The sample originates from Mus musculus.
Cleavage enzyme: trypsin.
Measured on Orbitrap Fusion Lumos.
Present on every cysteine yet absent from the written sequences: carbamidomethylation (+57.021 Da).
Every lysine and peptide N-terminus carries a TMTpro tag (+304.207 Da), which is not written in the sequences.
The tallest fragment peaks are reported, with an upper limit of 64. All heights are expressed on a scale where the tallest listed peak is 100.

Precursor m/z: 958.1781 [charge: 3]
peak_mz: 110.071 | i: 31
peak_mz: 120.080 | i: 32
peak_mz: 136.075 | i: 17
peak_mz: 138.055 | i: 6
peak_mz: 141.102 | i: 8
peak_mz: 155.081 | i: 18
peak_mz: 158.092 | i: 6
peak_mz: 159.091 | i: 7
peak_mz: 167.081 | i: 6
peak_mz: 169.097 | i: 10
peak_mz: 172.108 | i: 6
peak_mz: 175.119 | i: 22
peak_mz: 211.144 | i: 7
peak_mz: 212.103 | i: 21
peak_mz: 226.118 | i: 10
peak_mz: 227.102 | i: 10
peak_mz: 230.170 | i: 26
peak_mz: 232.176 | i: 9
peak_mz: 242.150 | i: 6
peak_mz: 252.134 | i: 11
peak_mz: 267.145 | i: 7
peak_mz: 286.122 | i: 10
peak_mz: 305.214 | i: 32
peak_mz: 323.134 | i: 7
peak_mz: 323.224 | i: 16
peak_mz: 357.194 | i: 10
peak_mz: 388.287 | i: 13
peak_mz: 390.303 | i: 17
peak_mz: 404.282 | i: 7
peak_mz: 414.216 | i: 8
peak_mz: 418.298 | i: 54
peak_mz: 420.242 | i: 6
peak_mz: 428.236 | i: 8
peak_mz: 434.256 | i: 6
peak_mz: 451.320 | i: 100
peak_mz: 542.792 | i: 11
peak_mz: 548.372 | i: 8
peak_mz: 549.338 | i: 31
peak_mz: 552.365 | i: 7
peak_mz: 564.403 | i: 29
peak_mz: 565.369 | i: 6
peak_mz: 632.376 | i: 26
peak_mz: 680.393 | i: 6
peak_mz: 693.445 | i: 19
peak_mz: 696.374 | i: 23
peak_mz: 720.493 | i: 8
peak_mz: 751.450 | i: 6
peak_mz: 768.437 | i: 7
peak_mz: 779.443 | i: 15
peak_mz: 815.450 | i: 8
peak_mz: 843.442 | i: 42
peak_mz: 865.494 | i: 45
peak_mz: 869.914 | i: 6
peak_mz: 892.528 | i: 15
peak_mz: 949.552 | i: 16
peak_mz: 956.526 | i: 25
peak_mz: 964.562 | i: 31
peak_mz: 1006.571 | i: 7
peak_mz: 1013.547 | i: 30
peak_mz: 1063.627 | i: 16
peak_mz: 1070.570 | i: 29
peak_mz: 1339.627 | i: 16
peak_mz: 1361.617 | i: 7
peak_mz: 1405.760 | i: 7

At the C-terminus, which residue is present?
That is lysine (K).

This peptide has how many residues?
Length: 22 residues.

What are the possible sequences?
IMM(+15.99)FIGGPATQGPGMVVGDELK
Estimated confidence: 95%
Not ruled out: none close

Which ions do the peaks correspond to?
120.080: imm(F); 141.102: PA-CO internal; 155.081: GP internal; 169.097: PA internal; 212.103: GGP internal; 226.118: GPA internal; 286.122: PGM internal; 305.214: tag ion; 390.303: a(1); 418.298: b(1); 451.320: y(1); 549.338: b(2); 564.403: y(2); 632.376: b(3)-CH4SO; 693.445: y(3); 696.374: b(3); 779.443: b(4)-CH4SO; 815.450: a(4); 843.442: b(4); 865.494: y(5); 892.528: b(5)-CH4SO; 949.552: b(6)-CH4SO; 956.526: b(5); 964.562: y(6); 1006.571: b(7)-CH4SO; 1013.547: b(6); 1063.627: y(7); 1070.570: b(7); 1405.760: y(11)

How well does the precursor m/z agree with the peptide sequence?
The m/z calculates to 958.1804, so the error is -2.4 ppm.

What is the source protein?
Protein transport protein Sec23A (Sec23a, Q01405), residues 286 to 307.

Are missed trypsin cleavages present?
None were missed.

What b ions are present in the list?
b1, b2, b3, b4, b5, b6 and b7.